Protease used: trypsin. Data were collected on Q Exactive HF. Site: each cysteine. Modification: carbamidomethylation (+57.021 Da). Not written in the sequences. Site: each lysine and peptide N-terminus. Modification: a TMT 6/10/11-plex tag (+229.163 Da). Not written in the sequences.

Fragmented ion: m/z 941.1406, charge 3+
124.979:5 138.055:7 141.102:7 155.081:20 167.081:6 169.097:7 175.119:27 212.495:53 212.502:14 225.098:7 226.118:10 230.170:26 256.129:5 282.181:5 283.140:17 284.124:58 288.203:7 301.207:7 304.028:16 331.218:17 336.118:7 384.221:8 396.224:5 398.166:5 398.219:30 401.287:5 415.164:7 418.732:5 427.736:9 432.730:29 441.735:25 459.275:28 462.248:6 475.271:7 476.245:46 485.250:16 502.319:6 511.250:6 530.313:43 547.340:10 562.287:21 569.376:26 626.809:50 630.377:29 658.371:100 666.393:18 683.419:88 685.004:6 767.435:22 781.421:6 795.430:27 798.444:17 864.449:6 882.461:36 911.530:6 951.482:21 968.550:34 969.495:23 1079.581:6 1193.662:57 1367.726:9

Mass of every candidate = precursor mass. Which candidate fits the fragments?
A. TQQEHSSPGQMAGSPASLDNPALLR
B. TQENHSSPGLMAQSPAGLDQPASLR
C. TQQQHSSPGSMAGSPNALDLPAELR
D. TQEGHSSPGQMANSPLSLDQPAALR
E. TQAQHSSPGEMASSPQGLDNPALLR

E (TQAQHSSPGEMASSPQGLDNPALLR).

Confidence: 99%
Fragment annotation:
y1 175.119
y2 288.203
y3 401.287
y5 569.376
y6 683.419
y7 798.444
y8 911.530
y9 968.550
y11 1193.662
y13 1367.726
b1 331.218
b2 459.275
b3 530.313
b4 658.371
b5 795.430
b5²⁺ 398.219
b6 882.461
b6²⁺ 441.735
b7 969.495
b7²⁺ 485.250
b9²⁺ 562.287
b10²⁺ 626.809
y6-NH3 666.393
y7-NH3 781.421
y10-NH3 1079.581
b6-H2O 864.449
b6-H2O²⁺ 432.730
b7-H2O 951.482
b7-H2O²⁺ 476.245
a3 502.319
a4 630.377
a5 767.435
int(PA-CO) 141.102
int(PG) 155.081
int(PA) 169.097
int(HS) 225.098
int(PQ) 226.118
int(PAL) 282.181
int(PQG) 283.140
int(PGE) 284.124
int(PQGL) 396.224
int(DNPA) 398.166
int(PGEM) 415.164
int(PQGLD) 511.250
cleaved tag 230.170